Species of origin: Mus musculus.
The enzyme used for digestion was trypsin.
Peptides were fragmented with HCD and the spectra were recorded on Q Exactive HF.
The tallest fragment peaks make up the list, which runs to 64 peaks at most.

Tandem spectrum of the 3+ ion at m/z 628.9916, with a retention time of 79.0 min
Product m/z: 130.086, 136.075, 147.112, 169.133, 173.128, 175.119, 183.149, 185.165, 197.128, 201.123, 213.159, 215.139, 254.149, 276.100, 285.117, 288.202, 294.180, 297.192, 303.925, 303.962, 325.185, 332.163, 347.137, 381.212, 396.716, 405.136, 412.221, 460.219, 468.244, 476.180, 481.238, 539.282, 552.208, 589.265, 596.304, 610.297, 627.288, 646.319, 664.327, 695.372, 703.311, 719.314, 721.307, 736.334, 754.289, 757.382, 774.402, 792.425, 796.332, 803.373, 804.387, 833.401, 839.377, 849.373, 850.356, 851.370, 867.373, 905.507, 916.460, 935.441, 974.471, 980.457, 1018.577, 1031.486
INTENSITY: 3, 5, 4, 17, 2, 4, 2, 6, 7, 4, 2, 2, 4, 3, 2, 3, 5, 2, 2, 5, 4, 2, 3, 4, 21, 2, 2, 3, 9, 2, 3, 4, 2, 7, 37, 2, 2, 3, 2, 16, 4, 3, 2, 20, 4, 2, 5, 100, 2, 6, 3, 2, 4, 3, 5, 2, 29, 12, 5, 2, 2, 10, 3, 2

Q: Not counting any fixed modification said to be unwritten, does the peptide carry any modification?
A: Yes. Present: oxidation on M3.

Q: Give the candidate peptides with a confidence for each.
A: LAM[Oxidation]QEFMILPVGASSFK (confident)

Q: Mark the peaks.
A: 792.425 = y8+, 596.304 = y6+, 867.373 = b7+, 396.716 = y8++, 736.334 = b6+, 169.133 = int PV-CO, 695.372 = y7+, 905.507 = y9+, 980.457 = b8+, 468.244 = y4+, 197.128 = int PV, 589.265 = b5+, 803.373 = b7-CH4SO+, 916.460 = b8-CH4SO+, 294.180 = y2+, 839.377 = a7+, 539.282 = y5+, 147.112 = y1+, 381.212 = y3+, 254.149 = int PVG, 325.185 = int PVGA, 130.086 = y1-NH3+, 460.219 = b4+, 276.100 = int M[Oxidation]Q, 347.137 = int AM[Oxidation]Q, 719.314 = b6-NH3+, 476.180 = int AM[Oxidation]QE, 412.221 = int PVGAS, 552.208 = int M[Oxidation]QEF, 332.163 = b3+

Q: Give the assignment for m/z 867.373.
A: The ion observed at m/z 867.373 is b7+. It represents the first 7 residues (LAMQEFM), charge 1+.